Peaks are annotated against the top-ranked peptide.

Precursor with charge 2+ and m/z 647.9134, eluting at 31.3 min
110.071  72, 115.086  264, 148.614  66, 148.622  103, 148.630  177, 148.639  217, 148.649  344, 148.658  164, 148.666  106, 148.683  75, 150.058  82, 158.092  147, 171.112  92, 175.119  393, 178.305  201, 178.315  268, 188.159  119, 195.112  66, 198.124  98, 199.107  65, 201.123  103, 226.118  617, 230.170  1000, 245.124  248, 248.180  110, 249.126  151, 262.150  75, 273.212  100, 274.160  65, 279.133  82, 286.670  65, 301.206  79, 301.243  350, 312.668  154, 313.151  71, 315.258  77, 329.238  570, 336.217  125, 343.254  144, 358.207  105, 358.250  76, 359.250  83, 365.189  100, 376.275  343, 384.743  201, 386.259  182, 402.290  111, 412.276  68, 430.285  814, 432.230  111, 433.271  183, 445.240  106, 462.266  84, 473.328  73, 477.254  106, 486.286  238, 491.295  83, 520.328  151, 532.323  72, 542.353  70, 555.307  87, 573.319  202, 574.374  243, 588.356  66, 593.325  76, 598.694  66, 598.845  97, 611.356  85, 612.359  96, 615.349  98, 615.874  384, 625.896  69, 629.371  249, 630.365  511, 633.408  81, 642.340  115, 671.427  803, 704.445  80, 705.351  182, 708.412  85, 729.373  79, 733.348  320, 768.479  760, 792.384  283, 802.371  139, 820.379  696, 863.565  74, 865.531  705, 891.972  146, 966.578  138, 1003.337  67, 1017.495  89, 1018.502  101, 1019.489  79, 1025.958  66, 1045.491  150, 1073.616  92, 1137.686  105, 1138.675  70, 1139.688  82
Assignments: 376.275: y1, 574.374: y3, 671.427: y4, 336.217: y4++, 768.479: y5, 384.743: y5++, 865.531: y6, 433.271: y6++, 966.578: y7, 329.238: b1, 430.285: b2, 359.250: y1-NH3, 412.276: b2-H2O, 301.243: a1, 402.290: a2, 230.170: whole tag
Candidates:
* [+229.1629]-VTPPPPTK[+229.1629] - 0.98
Modified residues: a TMT 6/10/11-plex tag on the N-terminus and a TMT 6/10/11-plex tag on K8
Molecular formula: C55[13C]8H105N11[15N]2O15
Calculated mass: 1293.8062 Da
Explained intensity: 35%
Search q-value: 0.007
Precursor neutral mass: 1293.812 Da

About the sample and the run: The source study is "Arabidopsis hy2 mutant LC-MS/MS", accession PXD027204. Biological source: Arabidopsis thaliana. Conditions of this sample: strain: Col-4; material: seedlings; genotype: wild type; medium: half-strength Murashige and Skoog, 1% sucrose, agar; fraction: 5. Digestion enzyme: trypsin. MS/MS on Orbitrap Fusion Lumos, fragmentation by HCD.